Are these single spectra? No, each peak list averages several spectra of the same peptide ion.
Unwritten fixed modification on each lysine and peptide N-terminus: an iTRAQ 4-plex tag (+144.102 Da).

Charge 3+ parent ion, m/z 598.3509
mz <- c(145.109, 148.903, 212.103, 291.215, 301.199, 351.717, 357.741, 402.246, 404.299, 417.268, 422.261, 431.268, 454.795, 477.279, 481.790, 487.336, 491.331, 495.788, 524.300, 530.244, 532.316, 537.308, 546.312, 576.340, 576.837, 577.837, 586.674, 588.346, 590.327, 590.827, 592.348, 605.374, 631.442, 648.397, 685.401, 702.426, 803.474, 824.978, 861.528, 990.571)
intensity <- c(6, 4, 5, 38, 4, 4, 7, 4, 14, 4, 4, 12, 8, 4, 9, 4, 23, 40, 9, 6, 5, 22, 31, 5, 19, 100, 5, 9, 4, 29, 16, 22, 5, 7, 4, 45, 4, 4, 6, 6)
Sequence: TKLTEETPNSLK
P(correct): 99%
PTMs: only the fixed ones | Chemical formula: C70[13C]9H137N18[15N]3O25 | Explained intensity: 59% | Bond coverage: 8 of 11
What each peak is: y5 (702.43), b6++ (495.79), y1 (291.22), b7++ (546.31), y3 (491.33), y4 (605.37), b7-H2O++ (537.31), precursor-H2O+++ (592.35), y2 (404.30), b5++ (431.27), y4-NH3 (588.35), b4-H2O++ (357.74), b6 (990.57), b5 (861.53), intact tag (145.11), int(PN) (212.10), b3 (631.44), b5-H2O++ (422.26), y6 (803.47), y5-NH3 (685.40), int(KLT) (487.34), y5++ (351.72)

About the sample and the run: The sample was obtained from Plasmodium falciparum. Spectra were acquired by HCD fragmentation.